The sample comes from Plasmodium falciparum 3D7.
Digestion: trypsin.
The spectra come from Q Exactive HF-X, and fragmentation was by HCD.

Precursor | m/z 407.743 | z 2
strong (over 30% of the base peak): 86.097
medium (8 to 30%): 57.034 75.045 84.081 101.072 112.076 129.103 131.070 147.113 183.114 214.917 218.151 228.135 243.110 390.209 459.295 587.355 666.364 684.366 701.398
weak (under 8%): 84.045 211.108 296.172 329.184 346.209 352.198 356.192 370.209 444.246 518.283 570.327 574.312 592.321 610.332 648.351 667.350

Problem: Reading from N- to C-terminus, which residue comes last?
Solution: K, lysine.

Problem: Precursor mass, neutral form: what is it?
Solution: 813.471 Da [(m/z − 1.00728) × 2].

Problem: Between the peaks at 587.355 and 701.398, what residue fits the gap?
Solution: A difference of 114.043 is observed; it matches asparagine (N), residue mass 114.043.

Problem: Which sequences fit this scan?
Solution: LNQLQAK (confidence 99%)

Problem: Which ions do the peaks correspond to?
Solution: 147.113 = y1+ +K, 218.151 = y2+ +A, 346.209 = y3+ +Q, 459.295 = y4+ +L, 587.355 = y5+ +Q, 701.398 = y6+ +N, 228.135 = b2+ +LN, 356.192 = b3+ +Q, 129.103 = y1-H2O+, 329.184 = y3-NH3+, 570.327 = y5-NH3+, 684.366 = y6-NH3+, 211.108 = b2-NH3+, 243.110 = internal-NQ, 370.209 = internal-QLQ, 84.045 = immonium Q-NH3, 84.081 = immonium K-NH3, 86.097 = immonium L/I, 101.072 = immonium Q

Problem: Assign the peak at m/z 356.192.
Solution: m/z 356.192 is assigned as b3+, that is, the first 3 residues (LNQ), charge 1+.

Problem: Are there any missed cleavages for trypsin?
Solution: It has none.

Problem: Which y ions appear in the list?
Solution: y1, y2, y3, y4, y5 and y6.

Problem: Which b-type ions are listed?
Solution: b2 and b3.